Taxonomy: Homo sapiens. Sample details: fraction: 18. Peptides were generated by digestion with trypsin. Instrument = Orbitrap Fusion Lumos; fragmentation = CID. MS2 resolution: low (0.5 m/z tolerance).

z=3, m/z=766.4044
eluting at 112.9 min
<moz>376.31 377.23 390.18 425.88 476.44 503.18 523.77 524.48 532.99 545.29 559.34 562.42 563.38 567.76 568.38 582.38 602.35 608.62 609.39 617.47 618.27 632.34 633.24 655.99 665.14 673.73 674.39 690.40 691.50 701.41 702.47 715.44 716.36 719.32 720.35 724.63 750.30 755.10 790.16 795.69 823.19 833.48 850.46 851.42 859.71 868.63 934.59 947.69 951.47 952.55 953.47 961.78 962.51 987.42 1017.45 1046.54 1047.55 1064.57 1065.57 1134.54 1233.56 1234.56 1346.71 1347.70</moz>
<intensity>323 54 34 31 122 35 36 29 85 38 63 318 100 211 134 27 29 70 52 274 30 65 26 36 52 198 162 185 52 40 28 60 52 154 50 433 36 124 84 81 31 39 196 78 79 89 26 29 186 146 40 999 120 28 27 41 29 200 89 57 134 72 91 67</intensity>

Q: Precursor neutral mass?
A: Subtract 1.00728 from the m/z and multiply the result by 3: 2296.191 Da.

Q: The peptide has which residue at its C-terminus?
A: Lysine, symbol K.

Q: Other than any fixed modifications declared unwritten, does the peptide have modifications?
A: Yes, as follows: a TMT 6/10/11-plex tag on the N-terminus, carbamidomethylation on C13 and a TMT 6/10/11-plex tag on K16.

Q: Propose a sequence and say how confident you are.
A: (tmt)-DSLSSPGNFVLTC(cam)QWK(tmt) (confident)

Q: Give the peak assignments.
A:
mz,ion
376.31,y1
562.42,y2
690.40,y3
850.46,y4
425.88,y4++
951.47,y5
476.44,y5++
1064.57,y6
532.99,y6++
582.38,y7++
655.99,y8++
790.16,y11++
632.34,b4
719.32,b5
987.42,b8
1134.54,b9
567.76,b9++
1233.56,b10
617.47,b10++
1346.71,b11
673.73,b11++
724.63,b12++
961.78,b15++
1046.54,y6-H2O
701.41,b5-H2O
715.44,b12-H2O++
795.69,b13-H2O++
868.63,b14++ or y13-NH3++
377.23,y1 M+1
563.38,y2 M+1
633.24,b4 M+1
691.50,y3 M+1
720.35,b5 M+1
851.42,y4 M+1
1065.57,y6 M+1
1234.56,b10 M+1
1347.70,b11 M+1

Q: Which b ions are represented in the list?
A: b4, b5, b8, b9, b10, b11, b12 and b15.

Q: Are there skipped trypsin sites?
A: Missed cleavages: none.